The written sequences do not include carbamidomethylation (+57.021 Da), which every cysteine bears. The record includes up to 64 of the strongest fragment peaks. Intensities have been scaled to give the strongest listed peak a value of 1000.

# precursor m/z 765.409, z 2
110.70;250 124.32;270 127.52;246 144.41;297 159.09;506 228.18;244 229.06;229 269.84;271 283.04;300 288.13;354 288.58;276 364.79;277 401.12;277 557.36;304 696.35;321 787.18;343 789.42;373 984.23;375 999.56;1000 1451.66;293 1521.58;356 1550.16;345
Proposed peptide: WTGSVPILQQWSK [0.90]
Modified residues: none; Theoretical neutral mass: 1528.8038 Da; Intensity explained: 30%; Protein's organism: Sparus aurata; Precursor neutral mass: 1528.803 Da
Labelled peaks: 789.42 = y6; 999.56 = y8; 288.13 = b2; 159.09 = Imm-W

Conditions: This one is from Sparus aurata. Sample details: material: liver; trial: hypoxia; time: 48 h. Protein cleavage by trypsin. Spectra were acquired on Q Exactive.